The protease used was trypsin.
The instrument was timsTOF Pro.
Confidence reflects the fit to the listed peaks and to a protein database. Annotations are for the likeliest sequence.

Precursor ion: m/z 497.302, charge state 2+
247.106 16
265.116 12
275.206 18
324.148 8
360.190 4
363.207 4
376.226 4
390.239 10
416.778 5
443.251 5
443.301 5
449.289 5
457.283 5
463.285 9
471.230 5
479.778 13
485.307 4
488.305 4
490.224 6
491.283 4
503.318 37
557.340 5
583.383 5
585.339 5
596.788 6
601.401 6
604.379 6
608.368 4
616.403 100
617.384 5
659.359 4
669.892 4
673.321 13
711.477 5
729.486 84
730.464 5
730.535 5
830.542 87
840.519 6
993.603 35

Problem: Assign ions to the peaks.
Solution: 275.21 = y2; 390.24 = y3; 503.32 = y4; 616.40 = y5; 729.49 = y6; 830.54 = y7; 265.12 = b2; 491.28 = b4; 604.38 = b5; 485.31 = y4-18; 711.48 = y6-18; 247.11 = b2-18; 360.19 = b3-18; 488.31 = precursor-18^2+; 993.60 = precursor

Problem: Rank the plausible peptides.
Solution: YTLLIDKK
Reliability: very high